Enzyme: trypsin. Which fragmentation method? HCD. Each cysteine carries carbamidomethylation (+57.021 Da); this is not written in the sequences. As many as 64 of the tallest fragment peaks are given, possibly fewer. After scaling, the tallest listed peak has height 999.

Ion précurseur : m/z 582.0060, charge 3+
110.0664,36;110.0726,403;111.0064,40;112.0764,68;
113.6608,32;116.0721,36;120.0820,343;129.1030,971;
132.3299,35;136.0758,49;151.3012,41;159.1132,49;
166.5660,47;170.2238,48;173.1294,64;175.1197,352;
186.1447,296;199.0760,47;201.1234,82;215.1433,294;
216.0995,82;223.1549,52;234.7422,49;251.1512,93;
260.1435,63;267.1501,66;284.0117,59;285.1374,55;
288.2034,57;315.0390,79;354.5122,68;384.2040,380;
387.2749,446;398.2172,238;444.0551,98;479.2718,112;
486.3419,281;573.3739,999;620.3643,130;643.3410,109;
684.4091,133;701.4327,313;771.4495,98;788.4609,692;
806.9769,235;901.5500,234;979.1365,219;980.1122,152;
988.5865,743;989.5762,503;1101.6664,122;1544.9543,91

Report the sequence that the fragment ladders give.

The precursor sits at m/z 582.0060 with charge 3+, so the neutral mass is 1742.996 Da.

y series | from C-terminus | start H2O + H+ (19.018):
y1 175.1197: +156.1019 = R
y2 288.2034: +113.0837 = L/I
y3 387.2749: +99.0715 = V
y4 486.3419: +99.0670 = V
y5 573.3739: +87.0320 = S
y6 701.4327: +128.0588 = Q
y7 788.4609: +87.0282 = S
y8 901.5500: +113.0891 = L/I
y9 988.5865: +87.0365 = S
y10 1101.6664: +113.0799 = L/I
MH+ minus the last y ion: 642.34 = a gap (residues unknown)

b ladder, starting at 1.007 for a proton, read from the N-terminus:
b2 260.1435: +259.1362 = possibly K + M (order not shown)
b? 643.3410: +383.1975 = a gap (residues unknown)

These steps get as far as [gap 259.1362][gap 383.1975]LSLSQSVVLR, leaving the gaps open. I and L are not distinguished.

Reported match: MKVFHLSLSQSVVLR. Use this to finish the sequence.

Gap 259.1362 -> MK (259.135)
Gap 383.1975 -> VFH (383.196)
The whole peptide comes to 1742.987 Da, against 1742.996 measured.

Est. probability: 99%
What each peak is: immonium H 110.07, immonium F 120.08, internal LS-CO 173.13, y1 175.12, internal LS 201.12, internal SQ 216.10, internal HL-CO 223.15, internal HL 251.15, b2 260.14, internal FH 285.14, y2 288.20, internal VFH 384.20, y3 387.27, internal FHL 398.22, y4 486.34, y5 573.37, b5 643.34, y6-NH3 684.41, y6 701.43, y7 788.46, y14++ 806.98, y8 901.55, y9 988.59, y10 1101.67